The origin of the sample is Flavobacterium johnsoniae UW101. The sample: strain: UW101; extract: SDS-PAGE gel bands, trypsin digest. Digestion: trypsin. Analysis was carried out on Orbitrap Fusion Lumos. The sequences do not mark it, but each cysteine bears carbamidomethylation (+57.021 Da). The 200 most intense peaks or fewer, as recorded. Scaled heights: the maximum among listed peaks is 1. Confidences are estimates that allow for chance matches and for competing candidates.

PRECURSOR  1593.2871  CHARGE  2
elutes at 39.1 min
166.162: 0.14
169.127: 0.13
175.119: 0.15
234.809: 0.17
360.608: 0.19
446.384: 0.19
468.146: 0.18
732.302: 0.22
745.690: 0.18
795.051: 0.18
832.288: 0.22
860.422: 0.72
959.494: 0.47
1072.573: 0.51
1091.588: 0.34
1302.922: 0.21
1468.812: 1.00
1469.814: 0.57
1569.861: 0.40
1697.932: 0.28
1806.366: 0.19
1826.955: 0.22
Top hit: DSQNNTANTSVEVQQTPSLVIVSEQQNVR
Match confidence: 90%
Modified residues: none
Matched intensity: 60%
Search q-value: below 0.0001
From protein: Secretion system C-terminal sorting domain-containing protein (Fjoh_1269, A5FKG0)
Species: Flavobacterium johnsoniae
Precursor neutral mass: 3184.560 Da
Order not shown by the fragments: D1-Q14, P17-V20, S23-V28
Annotated peaks:
- 175.119: y1
- 860.422: y7
- 959.494: y8
- 1072.573: y9
- 1468.812: y13
- 1469.814: y13 isotope
- 1569.861: y14
- 1697.932: y15